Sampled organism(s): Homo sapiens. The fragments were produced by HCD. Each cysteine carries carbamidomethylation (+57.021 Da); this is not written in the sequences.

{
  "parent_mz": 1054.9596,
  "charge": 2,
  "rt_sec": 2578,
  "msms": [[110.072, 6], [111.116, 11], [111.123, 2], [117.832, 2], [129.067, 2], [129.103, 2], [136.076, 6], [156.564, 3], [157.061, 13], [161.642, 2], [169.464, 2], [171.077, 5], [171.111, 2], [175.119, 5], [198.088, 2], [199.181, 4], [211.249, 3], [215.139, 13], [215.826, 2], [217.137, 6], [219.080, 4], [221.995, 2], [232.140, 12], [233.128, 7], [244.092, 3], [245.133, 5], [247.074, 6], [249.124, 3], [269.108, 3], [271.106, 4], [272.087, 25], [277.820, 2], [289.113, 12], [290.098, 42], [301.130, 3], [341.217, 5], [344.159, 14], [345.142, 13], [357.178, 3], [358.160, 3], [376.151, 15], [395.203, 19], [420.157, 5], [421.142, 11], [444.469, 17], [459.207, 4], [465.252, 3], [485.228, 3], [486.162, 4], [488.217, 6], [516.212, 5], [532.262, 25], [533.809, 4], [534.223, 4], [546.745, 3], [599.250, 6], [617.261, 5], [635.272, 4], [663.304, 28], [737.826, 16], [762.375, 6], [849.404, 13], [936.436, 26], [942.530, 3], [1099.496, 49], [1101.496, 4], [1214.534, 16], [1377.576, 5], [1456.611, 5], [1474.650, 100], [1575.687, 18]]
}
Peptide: SSN[+0.9840]MLTPYDYSSVMHYGR 99%
Modified residues: deamidation on N3; Elemental formula: C91H133N23O31S2; Precursor error: +3.2 ppm; Cleavages seen: 15 of 17; From protein: Astacin-like metalloendopeptidase (ASTL, Q6HA08); Taxon: Homo sapiens; Order taken from the database: S1-N3
Fragment assignments: y1 = 175.119, y2 = 232.140, y3 = 395.203, y4 = 532.262, y5 = 663.304, y6 = 762.375, y7 = 849.404, y8 = 936.436, y9 = 1099.496, y10 = 1214.534, y11 = 1377.576, y12 = 1474.650, y12++ = 737.826, y13 = 1575.687, b3 = 290.098, b4 = 421.142, b5 = 534.223, b6 = 635.272, y10-NH3++ = 599.250, y12-H2O = 1456.611, b2-H2O = 157.061, b3-H2O = 272.087, b5-H2O = 516.212, b6-H2O = 617.261, int(LT) = 215.139, int(ML-CO) = 217.137, int(N[+0.9840]M-CO) = 219.080, int(ML) = 245.133, int(N[+0.9840]M) = 247.074, int(MH) = 269.108, int(HY) = 301.130, int(PYD) = 376.151, immonium H = 110.072, immonium Y = 136.076